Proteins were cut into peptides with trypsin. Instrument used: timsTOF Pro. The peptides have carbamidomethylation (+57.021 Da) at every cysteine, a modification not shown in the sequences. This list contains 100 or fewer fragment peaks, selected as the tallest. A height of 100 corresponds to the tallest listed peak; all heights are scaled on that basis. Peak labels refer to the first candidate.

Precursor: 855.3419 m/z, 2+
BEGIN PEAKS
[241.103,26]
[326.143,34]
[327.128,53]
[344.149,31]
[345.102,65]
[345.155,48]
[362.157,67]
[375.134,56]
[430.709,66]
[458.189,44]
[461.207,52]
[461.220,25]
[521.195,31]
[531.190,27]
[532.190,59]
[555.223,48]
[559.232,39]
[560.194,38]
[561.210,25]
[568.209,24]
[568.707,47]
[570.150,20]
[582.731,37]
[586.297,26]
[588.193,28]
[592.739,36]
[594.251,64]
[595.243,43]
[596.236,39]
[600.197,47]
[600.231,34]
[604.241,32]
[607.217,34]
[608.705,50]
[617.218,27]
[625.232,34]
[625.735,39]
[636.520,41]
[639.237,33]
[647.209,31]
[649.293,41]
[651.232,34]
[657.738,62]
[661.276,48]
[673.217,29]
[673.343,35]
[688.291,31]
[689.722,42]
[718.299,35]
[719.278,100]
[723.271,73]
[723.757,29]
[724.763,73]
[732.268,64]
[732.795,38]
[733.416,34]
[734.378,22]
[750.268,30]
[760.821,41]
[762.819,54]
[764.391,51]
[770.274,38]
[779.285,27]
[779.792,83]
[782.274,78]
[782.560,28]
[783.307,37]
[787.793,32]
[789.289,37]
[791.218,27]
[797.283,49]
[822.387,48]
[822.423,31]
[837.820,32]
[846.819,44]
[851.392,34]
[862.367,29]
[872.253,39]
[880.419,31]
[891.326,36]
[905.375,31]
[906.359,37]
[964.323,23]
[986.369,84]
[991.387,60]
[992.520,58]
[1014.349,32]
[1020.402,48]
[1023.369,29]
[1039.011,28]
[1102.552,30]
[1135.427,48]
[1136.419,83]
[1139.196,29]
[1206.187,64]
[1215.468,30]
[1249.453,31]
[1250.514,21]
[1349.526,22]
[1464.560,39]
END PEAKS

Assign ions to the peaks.
344.149 [y3-H2O], 362.157 [y3], 461.220 [y4], 568.209 [b9(2+)], 604.241 [b5], 625.232 [b10(2+)], 625.735 [b10(2+) 13C], 719.278 [b6], 723.271 [b12-H2O(2+)], 723.757 [b12-NH3(2+)], 732.268 [b12(2+)], 787.793 [b13-H2O(2+)], 846.819 [precursor-NH3(2+)], 905.375 [b7], 991.387 [y8], 1020.402 [b8], 1135.427 [b9], 1249.453 [b10]

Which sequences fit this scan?
#1 SMRDNDWDDNVDEV (99%)